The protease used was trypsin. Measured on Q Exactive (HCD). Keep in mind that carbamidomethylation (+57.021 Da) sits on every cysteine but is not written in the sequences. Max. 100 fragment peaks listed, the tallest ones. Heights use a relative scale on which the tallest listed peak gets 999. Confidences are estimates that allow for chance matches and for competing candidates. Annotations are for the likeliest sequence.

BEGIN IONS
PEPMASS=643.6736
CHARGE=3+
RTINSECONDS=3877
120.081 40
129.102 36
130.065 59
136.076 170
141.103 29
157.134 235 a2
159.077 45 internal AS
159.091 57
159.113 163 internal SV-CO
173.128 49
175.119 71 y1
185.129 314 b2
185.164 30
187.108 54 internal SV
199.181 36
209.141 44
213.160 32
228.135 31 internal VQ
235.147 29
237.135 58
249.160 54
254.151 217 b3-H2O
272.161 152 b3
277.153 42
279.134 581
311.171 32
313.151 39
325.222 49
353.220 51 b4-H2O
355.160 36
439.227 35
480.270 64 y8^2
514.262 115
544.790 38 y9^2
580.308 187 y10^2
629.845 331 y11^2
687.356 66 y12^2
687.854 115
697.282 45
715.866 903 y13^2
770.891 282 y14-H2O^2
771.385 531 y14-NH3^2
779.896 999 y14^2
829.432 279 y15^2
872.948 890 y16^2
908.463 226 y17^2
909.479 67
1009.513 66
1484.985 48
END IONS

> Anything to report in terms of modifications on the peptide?
No, there is none to report.

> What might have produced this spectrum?
LASVQGDVAESVEALRER
Match confidence: 99%

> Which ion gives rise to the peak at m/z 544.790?
The peak at m/z 544.790 comes from y9^2, that is, the last 9 residues (ESVEALRER), charge 2+.

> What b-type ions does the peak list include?
b2 and b3.

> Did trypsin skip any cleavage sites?
1 (after R16).